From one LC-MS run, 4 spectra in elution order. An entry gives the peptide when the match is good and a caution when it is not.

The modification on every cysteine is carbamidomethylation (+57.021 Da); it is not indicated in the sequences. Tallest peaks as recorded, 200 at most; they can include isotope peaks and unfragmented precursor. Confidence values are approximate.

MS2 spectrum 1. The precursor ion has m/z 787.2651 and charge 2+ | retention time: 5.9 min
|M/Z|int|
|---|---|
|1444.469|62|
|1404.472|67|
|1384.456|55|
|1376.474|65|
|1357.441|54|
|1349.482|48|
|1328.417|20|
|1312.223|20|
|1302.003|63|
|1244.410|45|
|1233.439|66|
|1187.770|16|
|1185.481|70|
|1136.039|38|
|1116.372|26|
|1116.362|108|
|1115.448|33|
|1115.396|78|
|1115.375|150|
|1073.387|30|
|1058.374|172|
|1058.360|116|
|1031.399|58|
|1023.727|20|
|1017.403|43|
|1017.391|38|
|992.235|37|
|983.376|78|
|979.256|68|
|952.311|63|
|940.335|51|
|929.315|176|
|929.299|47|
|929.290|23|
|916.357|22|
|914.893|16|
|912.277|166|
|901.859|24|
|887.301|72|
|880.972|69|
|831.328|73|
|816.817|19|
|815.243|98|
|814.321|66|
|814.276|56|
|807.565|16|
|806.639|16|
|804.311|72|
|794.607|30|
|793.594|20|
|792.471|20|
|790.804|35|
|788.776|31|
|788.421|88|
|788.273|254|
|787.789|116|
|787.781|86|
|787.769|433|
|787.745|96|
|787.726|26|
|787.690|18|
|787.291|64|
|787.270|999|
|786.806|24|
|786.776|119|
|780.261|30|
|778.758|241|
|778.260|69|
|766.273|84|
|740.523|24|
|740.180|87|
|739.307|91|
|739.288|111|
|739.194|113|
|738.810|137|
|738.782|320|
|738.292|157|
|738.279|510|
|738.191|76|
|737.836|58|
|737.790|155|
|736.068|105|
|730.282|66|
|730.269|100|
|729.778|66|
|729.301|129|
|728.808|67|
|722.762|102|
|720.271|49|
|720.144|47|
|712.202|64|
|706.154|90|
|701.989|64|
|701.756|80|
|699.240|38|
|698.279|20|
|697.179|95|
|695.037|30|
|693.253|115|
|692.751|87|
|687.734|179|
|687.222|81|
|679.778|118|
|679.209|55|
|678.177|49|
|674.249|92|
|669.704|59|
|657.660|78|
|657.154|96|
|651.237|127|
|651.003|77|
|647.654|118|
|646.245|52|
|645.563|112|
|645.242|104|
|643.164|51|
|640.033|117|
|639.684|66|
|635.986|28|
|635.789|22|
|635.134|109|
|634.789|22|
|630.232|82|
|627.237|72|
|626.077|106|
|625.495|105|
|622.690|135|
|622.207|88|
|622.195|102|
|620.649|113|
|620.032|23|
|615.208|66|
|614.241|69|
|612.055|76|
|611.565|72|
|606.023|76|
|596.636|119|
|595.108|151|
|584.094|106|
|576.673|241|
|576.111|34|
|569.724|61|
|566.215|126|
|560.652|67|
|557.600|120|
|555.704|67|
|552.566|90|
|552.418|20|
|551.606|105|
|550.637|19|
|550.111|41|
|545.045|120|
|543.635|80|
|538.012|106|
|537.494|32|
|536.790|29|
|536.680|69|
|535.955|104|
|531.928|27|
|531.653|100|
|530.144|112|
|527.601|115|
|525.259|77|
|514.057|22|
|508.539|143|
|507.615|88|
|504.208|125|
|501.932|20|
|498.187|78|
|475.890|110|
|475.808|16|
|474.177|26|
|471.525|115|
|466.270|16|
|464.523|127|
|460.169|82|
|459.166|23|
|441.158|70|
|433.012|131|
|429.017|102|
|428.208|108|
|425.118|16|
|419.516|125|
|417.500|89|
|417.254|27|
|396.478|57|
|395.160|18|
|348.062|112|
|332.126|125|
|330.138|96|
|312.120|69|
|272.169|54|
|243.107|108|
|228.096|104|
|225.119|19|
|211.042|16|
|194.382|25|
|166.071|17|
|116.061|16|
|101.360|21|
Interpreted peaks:
  699.240 y6
  814.276 y7
  929.315 y8
  1058.360 y9
  1115.375 y10
  1244.410 y11
  687.222 y12^2
  722.762 y13^2
  645.242 b6
  1031.399 b9
  1384.456 b12
  330.138 y4-98
  831.328 y8-98
  912.277 y8-17
  1017.391 y10-98
  312.120 b3-18
  441.158 b4-18
  498.187 b5-18
  627.237 b6-18
  738.279 parent-98^2
  778.260 parent-18^2
  778.758 parent-17^2
  787.270 parent^2
  646.245 b6 isotope
  738.782 parent-98^2 isotope
  739.288 parent-98^2 2nd isotope
Assignment: EAEEGEDDRDS(+79.97)ANG
Match confidence: 65%

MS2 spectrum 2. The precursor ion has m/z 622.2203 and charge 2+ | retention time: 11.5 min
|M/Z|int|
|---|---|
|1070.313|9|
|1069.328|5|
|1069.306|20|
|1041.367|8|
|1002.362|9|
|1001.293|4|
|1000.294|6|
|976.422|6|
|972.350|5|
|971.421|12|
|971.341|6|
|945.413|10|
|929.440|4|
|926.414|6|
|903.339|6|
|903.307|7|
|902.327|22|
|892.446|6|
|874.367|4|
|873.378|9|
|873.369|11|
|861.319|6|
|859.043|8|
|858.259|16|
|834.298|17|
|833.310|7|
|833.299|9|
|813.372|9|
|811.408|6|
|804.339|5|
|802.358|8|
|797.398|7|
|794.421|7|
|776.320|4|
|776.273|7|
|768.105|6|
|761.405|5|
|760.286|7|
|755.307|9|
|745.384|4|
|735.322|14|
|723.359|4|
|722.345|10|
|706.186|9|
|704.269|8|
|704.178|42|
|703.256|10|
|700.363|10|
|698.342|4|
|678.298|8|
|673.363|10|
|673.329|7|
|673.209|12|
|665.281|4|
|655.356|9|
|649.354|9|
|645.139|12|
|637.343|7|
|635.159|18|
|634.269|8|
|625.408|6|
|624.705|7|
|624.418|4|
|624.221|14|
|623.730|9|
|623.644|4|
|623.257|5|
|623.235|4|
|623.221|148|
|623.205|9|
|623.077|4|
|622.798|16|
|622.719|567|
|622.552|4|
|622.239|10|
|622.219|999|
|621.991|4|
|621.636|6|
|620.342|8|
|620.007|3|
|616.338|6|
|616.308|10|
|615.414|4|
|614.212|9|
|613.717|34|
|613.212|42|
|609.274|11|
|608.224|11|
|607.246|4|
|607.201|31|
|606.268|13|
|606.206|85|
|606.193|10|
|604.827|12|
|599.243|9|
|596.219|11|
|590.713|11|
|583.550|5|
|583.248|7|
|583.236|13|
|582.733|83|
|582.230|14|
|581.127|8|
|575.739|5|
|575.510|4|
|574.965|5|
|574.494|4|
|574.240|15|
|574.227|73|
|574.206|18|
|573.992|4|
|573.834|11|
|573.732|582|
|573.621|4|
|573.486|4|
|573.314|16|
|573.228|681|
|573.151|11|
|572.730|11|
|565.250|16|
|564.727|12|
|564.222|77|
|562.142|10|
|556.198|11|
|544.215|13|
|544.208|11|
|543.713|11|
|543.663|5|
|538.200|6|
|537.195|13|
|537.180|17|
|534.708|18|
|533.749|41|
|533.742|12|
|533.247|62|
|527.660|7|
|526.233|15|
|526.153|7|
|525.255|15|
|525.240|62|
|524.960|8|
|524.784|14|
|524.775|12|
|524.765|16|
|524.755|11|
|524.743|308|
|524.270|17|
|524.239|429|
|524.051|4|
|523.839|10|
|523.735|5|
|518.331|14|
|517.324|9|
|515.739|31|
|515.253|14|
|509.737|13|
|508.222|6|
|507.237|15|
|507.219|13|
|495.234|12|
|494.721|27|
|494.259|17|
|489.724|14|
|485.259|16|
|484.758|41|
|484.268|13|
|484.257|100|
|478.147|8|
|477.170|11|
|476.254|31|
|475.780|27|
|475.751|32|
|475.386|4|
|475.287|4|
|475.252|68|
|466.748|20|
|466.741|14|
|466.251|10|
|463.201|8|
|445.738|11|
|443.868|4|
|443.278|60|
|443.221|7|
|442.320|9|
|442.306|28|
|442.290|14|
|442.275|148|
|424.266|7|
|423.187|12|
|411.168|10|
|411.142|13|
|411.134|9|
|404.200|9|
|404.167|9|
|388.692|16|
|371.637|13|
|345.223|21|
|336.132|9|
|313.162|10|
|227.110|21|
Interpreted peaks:
  345.223 y3
  442.275 y4
  609.274 y5
  776.273 y6
  833.299 y7
  1000.294 y8
  411.142 b3
  635.159 b5
  1069.306 b9
  424.266 y4-18
  678.298 y6-98
  735.322 y7-98
  902.327 y8-98
  227.110 b2-17
  313.162 b3-98
  537.180 b5-98
  704.178 b6-98
  858.259 b8-98
  971.341 b9-98
  526.153 b9-18^2
  573.228 parent-98^2
  613.212 parent-18^2
  622.219 parent^2
  613.717 parent-18^2 isotope
  622.719 parent^2 isotope
  972.350 b9-98 isotope
  1001.293 y8 isotope
  1070.313 b9 isotope
Assignment: SRS(+79.97)GS(+79.97)S(+79.97)PGLR
Match confidence: 60%
Runners-up: S(+79.97)RSGS(+79.97)S(+79.97)PGLR (35%)
These differ only in where the modification sits.

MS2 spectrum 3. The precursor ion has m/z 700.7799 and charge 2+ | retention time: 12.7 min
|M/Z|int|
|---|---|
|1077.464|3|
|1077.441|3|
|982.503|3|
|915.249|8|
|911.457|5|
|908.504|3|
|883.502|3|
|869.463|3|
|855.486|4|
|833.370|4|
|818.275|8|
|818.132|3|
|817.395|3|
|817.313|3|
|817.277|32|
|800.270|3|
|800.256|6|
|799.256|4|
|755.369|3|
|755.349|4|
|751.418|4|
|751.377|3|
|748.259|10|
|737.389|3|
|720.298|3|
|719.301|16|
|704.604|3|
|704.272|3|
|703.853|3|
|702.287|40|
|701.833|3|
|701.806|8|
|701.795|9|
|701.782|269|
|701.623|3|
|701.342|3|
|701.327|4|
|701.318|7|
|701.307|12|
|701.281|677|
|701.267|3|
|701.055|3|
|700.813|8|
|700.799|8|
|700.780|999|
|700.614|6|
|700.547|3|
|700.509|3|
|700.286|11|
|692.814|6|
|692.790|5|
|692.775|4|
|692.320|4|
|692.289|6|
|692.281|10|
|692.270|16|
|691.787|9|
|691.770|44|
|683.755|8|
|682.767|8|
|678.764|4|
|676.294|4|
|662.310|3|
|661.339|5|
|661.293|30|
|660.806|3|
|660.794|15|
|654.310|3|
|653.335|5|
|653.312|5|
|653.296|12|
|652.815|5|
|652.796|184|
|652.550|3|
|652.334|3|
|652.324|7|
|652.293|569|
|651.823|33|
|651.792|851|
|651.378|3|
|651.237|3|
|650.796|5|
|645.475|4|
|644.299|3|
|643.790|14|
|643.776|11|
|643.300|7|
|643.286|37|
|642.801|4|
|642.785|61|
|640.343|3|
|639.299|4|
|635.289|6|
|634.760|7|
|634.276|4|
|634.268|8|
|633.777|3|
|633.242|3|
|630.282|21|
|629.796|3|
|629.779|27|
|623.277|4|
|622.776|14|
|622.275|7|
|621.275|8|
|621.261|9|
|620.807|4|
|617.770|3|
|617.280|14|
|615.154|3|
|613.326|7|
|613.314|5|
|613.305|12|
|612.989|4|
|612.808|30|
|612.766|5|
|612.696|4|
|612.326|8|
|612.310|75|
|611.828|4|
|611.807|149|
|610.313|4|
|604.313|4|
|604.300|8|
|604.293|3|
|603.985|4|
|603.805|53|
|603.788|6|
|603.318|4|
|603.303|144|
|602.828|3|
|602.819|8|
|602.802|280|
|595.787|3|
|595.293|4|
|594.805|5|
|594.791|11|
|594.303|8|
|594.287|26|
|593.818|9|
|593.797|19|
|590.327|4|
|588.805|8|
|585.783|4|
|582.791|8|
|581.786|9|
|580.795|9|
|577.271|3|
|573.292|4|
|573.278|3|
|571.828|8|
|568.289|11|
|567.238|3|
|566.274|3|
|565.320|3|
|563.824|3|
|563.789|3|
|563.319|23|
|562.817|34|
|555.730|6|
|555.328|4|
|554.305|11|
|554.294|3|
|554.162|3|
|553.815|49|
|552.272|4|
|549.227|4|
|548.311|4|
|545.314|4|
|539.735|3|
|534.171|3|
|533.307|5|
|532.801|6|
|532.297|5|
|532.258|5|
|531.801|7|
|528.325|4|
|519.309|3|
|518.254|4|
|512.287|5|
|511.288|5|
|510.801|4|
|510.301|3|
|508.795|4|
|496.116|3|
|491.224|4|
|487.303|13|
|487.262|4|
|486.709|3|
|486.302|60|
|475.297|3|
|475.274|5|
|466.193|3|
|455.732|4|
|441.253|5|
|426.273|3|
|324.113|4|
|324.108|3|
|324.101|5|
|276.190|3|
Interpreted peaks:
  486.302 y4
  653.312 y5
  455.732 y7^2
  1077.441 y8
  617.280 y9^2
  324.108 b2
  748.259 b5
  915.249 b6
  555.328 y5-98
  635.289 y5-18
  568.289 y9-98^2
  549.227 b4-98
  817.277 b6-98
  651.792 parent-98^2
  691.770 parent-18^2
  700.780 parent^2
  487.303 y4 isotope
  652.293 parent-98^2 isotope
  654.310 y5 isotope
  692.270 parent-18^2 isotope
Assignment: S(+79.97)RS(+79.97)RTS(+79.97)PITR
Match confidence: 40%
Runners-up: S(+79.97)RSRT(+79.97)S(+79.97)PITR (10%)
These differ only in where the modification sits.

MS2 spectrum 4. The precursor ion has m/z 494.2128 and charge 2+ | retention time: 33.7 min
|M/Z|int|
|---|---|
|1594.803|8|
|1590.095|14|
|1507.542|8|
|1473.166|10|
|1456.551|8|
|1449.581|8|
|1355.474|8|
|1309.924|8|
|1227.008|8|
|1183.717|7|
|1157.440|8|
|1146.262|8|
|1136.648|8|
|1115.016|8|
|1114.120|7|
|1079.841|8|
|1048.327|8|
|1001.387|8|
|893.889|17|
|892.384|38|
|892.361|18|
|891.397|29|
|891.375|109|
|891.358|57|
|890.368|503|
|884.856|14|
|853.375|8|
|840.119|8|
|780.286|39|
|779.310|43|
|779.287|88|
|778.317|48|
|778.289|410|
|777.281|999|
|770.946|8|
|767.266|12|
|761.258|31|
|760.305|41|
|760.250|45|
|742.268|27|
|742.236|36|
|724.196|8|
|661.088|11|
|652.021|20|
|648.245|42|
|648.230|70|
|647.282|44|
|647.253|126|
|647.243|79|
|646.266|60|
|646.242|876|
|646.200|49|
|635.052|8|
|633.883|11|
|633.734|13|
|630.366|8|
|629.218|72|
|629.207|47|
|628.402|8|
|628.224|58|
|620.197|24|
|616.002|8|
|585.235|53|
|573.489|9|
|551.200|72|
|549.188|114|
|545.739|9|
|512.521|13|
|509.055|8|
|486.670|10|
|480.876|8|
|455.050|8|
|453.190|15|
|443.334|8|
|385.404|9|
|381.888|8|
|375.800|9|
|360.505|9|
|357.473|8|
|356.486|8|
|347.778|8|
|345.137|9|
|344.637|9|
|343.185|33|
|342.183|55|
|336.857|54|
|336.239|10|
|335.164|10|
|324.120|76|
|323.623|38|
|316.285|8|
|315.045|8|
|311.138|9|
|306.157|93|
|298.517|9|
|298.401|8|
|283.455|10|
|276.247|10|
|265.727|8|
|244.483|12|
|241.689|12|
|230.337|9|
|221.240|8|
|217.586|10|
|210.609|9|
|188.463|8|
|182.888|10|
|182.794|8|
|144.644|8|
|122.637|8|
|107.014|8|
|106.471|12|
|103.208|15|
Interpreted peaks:
  306.157 y2
  549.188 y3
  646.242 y4
  323.623 y4^2
  777.281 y5
  890.368 y6
  342.183 b3
  629.218 y4-17
  760.250 y5-17
  647.243 y4 isotope
  761.258 y5-17 isotope
  778.289 y5 isotope
  779.287 y5 2nd isotope
  780.286 y5 3rd isotope
  891.375 y6 isotope
  892.384 y6 2nd isotope
Assignment: PLMPY(+79.97)MR
Match confidence: 99%
Explained intensity: 66% | Cleavages seen: 5 of 6 | Residues whose order the peaks leave open: M6-R7

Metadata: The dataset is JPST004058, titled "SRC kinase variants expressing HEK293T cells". The sample was prepared from Homo sapiens. Recorded for this sample: strain: HEK293T; material: cell lysate; extract: TiO2 phosphopeptide enrichment. The proteins were cleaved with trypsin.